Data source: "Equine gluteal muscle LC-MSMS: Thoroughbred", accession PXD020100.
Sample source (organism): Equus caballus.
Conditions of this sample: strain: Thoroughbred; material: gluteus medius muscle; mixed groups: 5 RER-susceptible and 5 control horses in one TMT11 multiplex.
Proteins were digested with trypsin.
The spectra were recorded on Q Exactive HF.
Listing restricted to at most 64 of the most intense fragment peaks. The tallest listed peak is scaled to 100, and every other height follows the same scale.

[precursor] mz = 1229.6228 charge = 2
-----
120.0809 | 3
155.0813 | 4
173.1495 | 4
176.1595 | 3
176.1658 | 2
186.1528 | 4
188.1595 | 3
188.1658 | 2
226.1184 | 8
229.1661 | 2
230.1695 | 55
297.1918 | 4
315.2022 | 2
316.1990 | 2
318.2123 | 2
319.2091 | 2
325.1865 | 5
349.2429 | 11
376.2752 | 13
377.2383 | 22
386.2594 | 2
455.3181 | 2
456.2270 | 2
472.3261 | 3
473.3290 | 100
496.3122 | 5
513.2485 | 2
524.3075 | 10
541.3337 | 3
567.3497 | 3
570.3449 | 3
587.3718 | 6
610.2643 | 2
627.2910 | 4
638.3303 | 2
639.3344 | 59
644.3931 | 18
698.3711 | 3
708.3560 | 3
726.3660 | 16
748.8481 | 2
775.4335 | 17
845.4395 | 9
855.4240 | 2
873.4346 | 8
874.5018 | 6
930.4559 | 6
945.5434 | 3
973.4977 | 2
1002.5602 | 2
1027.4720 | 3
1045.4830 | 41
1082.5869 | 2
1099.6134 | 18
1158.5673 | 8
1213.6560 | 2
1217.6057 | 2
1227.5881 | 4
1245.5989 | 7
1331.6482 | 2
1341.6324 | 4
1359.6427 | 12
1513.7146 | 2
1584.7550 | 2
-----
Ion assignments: {"376.2752": "y1+", "473.3290": "y2+", "587.3718": "y3+", "644.3931": "y4+", "775.4335": "y5+", "874.5018": "y6+", "945.5434": "y7+", "1002.5602": "y8+", "1099.6134": "y9+", "1213.6560": "y10+", "377.2383": "b1+", "524.3075": "b2+", "639.3344": "b3+", "726.3660": "b4+", "873.4346": "b5+", "930.4559": "b6+", "1045.4830": "b7+", "1158.5673": "b8+", "1245.5989": "b9+", "1359.6427": "b10+", "1513.7146": "b12+", "1584.7550": "b13+", "455.3181": "y2-H2O+", "570.3449": "y3-NH3+", "1082.5869": "y9-NH3+", "708.3560": "b4-H2O+", "855.4240": "b5-H2O+", "1027.4720": "b7-H2O+", "1227.5881": "b9-H2O+", "1341.6324": "b10-H2O+", "349.2429": "a1+", "496.3122": "a2+", "698.3711": "a4+", "845.4395": "a5+", "1217.6057": "a9+", "1331.6482": "a10+", "155.0813": "internal-PG", "226.1184": "internal-PGA", "325.1865": "internal-PGAV", "456.2270": "internal-PGAVM", "513.2485": "internal-PGAVMG", "120.0809": "imm(F)", "230.1695": "intact tag"}
Likeliest peptide: [TMT6plex]-FFDSFGDLSNPGAVMGNPK[TMT6plex] [0.99]
PTMs: a TMT 6/10/11-plex tag on the N-terminus and a TMT 6/10/11-plex tag on K19
Elemental formula: C106[13C]8H170N24[15N]2O32S
Calculated monoisotopic mass: 2457.2404 Da
Share of listed intensity explained: 90%
Cleavages seen: 18 of 18
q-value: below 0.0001
Source protein: Hemoglobin subunit beta (HBB, P02062)
Location: 41-59
Species: Equus caballus